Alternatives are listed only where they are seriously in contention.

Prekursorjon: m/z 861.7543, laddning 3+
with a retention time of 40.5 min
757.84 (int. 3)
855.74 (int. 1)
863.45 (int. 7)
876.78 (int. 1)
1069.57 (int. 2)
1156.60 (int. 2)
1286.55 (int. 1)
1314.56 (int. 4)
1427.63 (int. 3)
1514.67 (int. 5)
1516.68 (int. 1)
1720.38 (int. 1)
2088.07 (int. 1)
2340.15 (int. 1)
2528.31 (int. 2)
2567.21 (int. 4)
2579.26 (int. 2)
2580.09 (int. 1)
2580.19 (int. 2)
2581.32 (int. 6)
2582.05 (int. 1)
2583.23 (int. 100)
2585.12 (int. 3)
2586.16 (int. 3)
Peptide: NEDHFYLSNGHISPVYYSTLAR
Match probability: 60%
Measured neutral mass: 2582.241 Da
Peak annotations: p+ 2583.23 | b13+ 1514.67 | b11+ 1314.56 | b13++ 757.84 | b12+ 1427.63 | y10+ 1156.60 | y9+ 1069.57 | a11+ 1286.55 | y20+ 2340.15 | y18+ 2088.07

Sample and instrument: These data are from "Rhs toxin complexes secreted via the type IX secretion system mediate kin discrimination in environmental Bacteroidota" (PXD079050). The sample material stems from Chryseobacterium nematophagum. Sample conditions: material: culture supernatant (secreted proteins); time: overnight culture; extract: TCA precipitation. Digestion protease: trypsin. Instrument for these spectra: timsTOF HT.